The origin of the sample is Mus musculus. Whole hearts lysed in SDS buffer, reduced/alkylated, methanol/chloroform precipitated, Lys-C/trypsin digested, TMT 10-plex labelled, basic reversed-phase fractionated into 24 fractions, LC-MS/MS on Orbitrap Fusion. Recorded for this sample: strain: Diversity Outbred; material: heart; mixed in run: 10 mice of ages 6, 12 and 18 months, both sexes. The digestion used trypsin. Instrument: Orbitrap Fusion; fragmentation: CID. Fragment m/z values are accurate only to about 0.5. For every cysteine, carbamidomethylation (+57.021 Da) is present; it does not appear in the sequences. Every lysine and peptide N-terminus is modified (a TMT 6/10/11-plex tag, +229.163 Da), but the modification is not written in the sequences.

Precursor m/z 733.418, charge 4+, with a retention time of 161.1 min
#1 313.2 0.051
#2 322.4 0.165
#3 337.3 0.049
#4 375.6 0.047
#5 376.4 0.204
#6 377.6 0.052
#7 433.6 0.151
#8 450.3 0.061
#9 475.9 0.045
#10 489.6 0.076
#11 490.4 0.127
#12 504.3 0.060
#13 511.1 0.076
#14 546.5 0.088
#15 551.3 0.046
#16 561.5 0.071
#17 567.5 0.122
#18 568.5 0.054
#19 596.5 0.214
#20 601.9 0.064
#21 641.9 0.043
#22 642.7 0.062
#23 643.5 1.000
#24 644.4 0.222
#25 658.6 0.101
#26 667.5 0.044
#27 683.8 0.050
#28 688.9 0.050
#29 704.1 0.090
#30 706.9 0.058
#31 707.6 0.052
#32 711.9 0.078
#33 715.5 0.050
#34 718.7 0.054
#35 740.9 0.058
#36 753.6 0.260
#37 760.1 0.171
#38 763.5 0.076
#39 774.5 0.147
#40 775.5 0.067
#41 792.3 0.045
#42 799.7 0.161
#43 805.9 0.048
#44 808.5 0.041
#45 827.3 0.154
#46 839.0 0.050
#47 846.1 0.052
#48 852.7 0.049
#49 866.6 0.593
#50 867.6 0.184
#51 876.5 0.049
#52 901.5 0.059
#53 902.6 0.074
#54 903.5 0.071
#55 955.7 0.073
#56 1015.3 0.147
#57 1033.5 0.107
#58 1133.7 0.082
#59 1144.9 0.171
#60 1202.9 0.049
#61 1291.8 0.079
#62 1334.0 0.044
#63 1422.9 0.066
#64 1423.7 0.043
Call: GPAIGGALPGISIQGPEGNLQMPGIK (high)
Chemical formula: C125[13C]8H222N32[15N]2O37S; Monoisotopic mass: 2929.6465 Da; Explained intensity: 60%; Cleavages seen: 12 of 25; Source protein: AHNAK nucleoprotein (Ahnak, E9Q616); Precursor neutral mass: 2929.643 Da
Annotation: 322.4 y4++, 376.4 y1, 546.5 y3, 567.5 b11++, 643.5 y4, 644.4 y4 isotope, 658.6 y10++ or b13-H2O++, 667.5 b13++, 753.6 b7, 760.1 b15++, 774.5 y5, 775.5 y5 isotope, 799.7 y13++ or b16-H2O++, 808.5 b16++, 866.6 b8, 867.6 b8 isotope, 901.5 b18++, 902.6 y6, 1015.3 b20++, 1033.5 y18++, 1133.7 b11, 1144.9 b22++ or y21-H2O++, 1334.0 b13